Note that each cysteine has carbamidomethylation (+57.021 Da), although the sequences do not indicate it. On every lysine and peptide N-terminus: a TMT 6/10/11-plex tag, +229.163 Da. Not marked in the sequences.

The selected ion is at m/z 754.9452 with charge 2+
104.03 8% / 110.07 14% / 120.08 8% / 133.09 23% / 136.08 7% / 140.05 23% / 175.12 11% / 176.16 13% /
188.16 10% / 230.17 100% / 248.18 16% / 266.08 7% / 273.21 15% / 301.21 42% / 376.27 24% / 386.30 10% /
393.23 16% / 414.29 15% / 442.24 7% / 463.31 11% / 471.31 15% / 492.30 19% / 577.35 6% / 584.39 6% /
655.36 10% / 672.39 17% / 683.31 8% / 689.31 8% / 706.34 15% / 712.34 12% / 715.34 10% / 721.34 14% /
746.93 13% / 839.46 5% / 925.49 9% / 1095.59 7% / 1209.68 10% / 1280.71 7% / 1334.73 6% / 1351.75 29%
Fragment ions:
120.08	Imm-F
230.17	intact tag
273.21	a1
301.21	b1
376.27	y1
386.30	a2
414.29	b2
463.31	y2
471.31	b3
577.35	y3
584.39	b4
925.49	y6
1095.59	y8
Peptide: AIGLSNFNSK (near certain)
Mods: only the fixed ones
Formula: C62[13C]8H115N15[15N]2O19
Calculated monoisotopic mass: 1507.8764 Da
Cleavages seen: 7 of 9
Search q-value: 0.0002
Order not fixed by the main ion series: S5-F7

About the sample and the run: The sample was taken from Nematostella vectensis. Mesoglea decellularized with N-lauryl-sarcosinate and water washes; proteins solubilized in 1 M DTT at 90 °C, TCA precipitated, SP3 trypsin digestion, TMT10plex labelling pooled as TMT9plex, offline high pH RP fractionation, LC-MS/MS on Q Exactive. Experimental condition: material: decellularized mesoglea (extracellular matrix). For digestion, trypsin was used. Acquisition instrument: Q Exactive.